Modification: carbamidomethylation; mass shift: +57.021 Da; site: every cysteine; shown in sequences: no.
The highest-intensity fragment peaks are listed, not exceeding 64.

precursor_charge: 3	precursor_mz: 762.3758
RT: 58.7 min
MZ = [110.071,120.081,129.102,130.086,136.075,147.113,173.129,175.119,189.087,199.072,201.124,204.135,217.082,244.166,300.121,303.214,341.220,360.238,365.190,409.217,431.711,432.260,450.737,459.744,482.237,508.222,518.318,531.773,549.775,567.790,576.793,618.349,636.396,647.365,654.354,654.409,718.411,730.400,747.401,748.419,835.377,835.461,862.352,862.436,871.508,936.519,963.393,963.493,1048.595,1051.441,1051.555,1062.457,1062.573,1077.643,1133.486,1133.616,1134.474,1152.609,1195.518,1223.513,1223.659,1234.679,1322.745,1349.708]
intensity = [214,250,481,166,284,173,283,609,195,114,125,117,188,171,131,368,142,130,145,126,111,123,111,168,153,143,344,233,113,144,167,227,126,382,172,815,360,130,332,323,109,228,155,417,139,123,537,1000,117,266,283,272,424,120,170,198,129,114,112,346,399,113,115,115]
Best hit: RTFLETSTDTAVTN(deam)EWEKR (90%)
Mass error: +3.7 ppm
Protein match: Band 4.1-like protein 3 (EPB41L3, Q9Y2J2)
Location: 740-758
Species: Homo sapiens
Neutral mass: 2284.106 Da
Order not fixed by the main ion series: R1-L4, S7-T10
Ion assignments:
| m/z | ion |
|---|---|
| 120.081 | imm F |
| 175.119 | y1 |
| 303.214 | y2 |
| 365.190 | y5-H2O^2 |
| 409.217 | b7-H2O^2 |
| 431.711 | y6^2 |
| 432.260 | y3 |
| 459.744 | b8-H2O^2 |
| 482.237 | y7^2 |
| 518.318 | b4 |
| 531.773 | y8^2 |
| 567.790 | b10-H2O^2 |
| 576.793 | b10^2 |
| 618.349 | y4 |
| 647.365 | b5 |
| 730.400 | b6-H2O |
| 747.401 | y5 |
| 748.419 | b6 |

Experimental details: Sample source (organism): Homo sapiens. Experimental condition: clinical group: histologically normal; time: adult; material: frontal cortex; extract: basic reversed-phase peptide fractionation; method: basic reversed-phase fractionation, LTQ Orbitrap Elite; fraction: 20. Protease used: trypsin. Ion dissociation was performed by HCD.